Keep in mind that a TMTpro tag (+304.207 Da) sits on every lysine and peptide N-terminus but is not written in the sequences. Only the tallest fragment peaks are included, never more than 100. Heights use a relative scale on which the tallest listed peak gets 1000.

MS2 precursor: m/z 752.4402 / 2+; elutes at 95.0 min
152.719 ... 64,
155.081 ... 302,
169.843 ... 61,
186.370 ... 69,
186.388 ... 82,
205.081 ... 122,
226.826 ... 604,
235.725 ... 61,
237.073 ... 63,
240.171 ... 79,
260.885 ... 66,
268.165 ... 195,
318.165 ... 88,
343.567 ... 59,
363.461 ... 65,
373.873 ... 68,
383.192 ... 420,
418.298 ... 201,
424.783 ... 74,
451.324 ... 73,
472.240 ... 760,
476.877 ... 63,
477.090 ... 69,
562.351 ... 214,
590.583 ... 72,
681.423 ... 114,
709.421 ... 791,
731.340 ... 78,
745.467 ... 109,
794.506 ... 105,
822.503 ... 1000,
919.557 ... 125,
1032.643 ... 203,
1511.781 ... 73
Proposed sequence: IGSFIPIPGIDA (99%)
Modified residues: only the fixed ones
Elemental formula: C65[13C]7H115N13[15N]2O19
Intensity explained: 70%
Bonds covered: 8 of 11
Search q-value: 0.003
Precursor neutral mass: 1502.866 Da
Matched peaks: 155.081 internal PG, 205.081 y2+, 268.165 internal IPG, 318.165 y3+, 383.192 internal PGID, 418.298 b1+, 472.240 y5+, 562.351 b3+, 681.423 a4+, 709.421 b4+, 794.506 a5+, 822.503 b5+, 919.557 b6+, 1032.643 b7+

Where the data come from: Digestion was done with trypsin. The peptides were measured on Orbitrap Fusion Lumos.